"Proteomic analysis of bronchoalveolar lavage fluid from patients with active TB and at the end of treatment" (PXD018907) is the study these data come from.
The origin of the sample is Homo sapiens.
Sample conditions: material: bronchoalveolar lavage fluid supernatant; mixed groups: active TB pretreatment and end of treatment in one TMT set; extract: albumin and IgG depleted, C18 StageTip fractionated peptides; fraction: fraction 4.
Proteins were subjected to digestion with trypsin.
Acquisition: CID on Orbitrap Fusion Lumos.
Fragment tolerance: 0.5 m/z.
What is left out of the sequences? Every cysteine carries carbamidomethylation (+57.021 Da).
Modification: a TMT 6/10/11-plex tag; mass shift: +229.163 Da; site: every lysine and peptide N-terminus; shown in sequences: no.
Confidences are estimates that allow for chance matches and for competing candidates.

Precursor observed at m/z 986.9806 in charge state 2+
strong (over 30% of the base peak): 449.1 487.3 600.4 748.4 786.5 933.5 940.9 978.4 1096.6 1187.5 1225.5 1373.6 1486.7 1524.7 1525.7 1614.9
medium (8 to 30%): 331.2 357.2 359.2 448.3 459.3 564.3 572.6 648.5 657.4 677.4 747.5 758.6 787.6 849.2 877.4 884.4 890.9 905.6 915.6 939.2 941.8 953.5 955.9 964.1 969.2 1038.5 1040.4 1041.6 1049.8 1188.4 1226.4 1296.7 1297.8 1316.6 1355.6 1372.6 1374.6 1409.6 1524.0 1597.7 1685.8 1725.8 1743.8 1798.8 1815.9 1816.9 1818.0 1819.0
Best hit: no reliable match
Measured neutral mass: 1971.947 Da